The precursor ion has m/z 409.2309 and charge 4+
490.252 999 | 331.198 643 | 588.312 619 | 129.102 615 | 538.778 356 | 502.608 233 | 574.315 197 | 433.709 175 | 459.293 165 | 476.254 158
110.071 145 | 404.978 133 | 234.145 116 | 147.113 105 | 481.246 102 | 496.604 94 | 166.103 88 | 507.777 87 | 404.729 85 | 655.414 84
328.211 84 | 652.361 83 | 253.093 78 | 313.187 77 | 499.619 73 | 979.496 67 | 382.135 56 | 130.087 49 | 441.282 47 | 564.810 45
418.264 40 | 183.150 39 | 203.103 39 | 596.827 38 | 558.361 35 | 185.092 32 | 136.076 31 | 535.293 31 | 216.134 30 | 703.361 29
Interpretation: HDEIQRSLPVKPSK (99%)
Modifications: none; Monoisotopic mass: 1632.8948 Da; Precursor mass error: -0.2 ppm; Matched intensity: 85%; Bonds covered: 10 of 13; Neutral mass: 1632.894 Da
Peak labels: y1 = 147.113 | y2 = 234.145 | y3 = 331.198 | y3²⁺ = 166.103 | y4 = 459.293 | y5 = 558.361 | y6 = 655.414 | y6²⁺ = 328.211 | y11³⁺ = 418.264 | y13³⁺ = 499.619 | b2 = 253.093 | b3 = 382.135 | b7²⁺ = 433.709 | b8 = 979.496 | b8²⁺ = 490.252 | b9²⁺ = 538.778 | b10²⁺ = 588.312 | b11²⁺ = 652.361 | b13³⁺ = 496.604 | y1-H2O = 129.102 | y1-NH3 = 130.087 | y2-H2O = 216.134 | y3-H2O = 313.187 | y4-H2O = 441.282 | b8-H2O²⁺ = 481.246 | precursor-H2O⁴⁺ = 404.729 | precursor-NH3⁴⁺ = 404.978 | internal PS = 185.092 | Imm-H = 110.071

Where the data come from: Sample details: run type: standard. For these spectra the fragmentation method was HCD. These are synthetic peptides, not a digest.